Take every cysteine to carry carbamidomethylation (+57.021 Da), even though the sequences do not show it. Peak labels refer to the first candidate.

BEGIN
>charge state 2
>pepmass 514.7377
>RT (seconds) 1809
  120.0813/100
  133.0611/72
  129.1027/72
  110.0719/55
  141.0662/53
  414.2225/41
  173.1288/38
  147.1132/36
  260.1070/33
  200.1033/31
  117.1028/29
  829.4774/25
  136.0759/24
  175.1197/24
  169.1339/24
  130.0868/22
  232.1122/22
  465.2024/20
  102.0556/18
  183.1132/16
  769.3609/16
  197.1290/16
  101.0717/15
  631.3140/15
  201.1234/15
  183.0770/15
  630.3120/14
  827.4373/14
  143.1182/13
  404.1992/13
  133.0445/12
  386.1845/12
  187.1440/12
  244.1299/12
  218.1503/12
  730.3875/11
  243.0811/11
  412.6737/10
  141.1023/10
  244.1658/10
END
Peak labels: y3 +HTF at 404.1992, y6 +VEH at 769.3609, y7^2 +C at 465.2024, b2 +VC at 260.1070, y3-H2O at 386.1845, a2 at 232.1122, imm(E) at 102.0556, imm(H) at 110.0719, imm(F) at 120.0813, imm(C(cam)) at 133.0445
Matches: {"VCVEHHTF": "40%", "VCNHENQK": "15%"}
Observed mass: 1027.461 Da

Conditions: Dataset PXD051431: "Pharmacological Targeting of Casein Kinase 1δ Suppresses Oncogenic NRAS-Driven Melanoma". Sample source (organism): Homo sapiens. The sample: strain: SK-MEL-103; material: cells; treatment: bait: empty vector (FLAG-S); extract: tandem affinity purification (anti-FLAG then S-protein). The digestion used trypsin. Data were collected with HCD fragmentation on Q Exactive.